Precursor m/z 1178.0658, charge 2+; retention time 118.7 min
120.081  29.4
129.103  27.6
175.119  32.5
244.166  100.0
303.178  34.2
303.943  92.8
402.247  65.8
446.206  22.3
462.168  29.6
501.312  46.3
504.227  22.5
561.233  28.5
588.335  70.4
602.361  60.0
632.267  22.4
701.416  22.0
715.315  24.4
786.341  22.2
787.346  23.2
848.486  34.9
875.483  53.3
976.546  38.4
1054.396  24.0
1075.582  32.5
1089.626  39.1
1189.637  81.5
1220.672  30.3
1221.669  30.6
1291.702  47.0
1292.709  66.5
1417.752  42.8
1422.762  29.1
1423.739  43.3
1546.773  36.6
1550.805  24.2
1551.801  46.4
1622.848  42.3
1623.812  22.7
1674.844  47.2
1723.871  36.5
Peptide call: VAM(+15.99)QDATAQ(+0.98)MAMLQFISSGLPK (prob. 0.85)
Chemical formula: C101H167N25O33S3; Calculated mass: 2354.1320 Da; Precursor mass error: -6.4 ppm; Intensity explained: 55%; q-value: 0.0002; Source protein: Aconitate hydratase, mitochondrial (Aco2, Q99KI0); Protein positions: 96-117; Taxon: Mus musculus
Peak assignments: 244.166 = y2; 588.335 = y6; 1292.709 = y12 isotope; 1291.702 = y12; 1551.801 = y14; 501.312 = y5; 1622.848 = y15; 1089.626 = y10; 976.546 = y9; 1723.871 = y16; 848.486 = y8; 1221.669 = y11 isotope; 1220.672 = y11; 462.168 = int(AM(+15.99)QD); 120.081 = imm(F); 1422.762 = y13; 561.233 = b5; 129.103 = y1-H2O; 715.315 = b7-H2O; 632.267 = b6; 446.206 = b4; 786.341 = b8-H2O; 701.416 = y7

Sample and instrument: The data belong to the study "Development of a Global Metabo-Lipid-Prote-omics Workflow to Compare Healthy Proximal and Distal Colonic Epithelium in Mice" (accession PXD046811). Sample source (organism): Mus musculus. Conditions of this sample: genotype: wild type; health: healthy. The digest was prepared with trypsin. How were the spectra acquired? On Q Exactive HF-X, using HCD.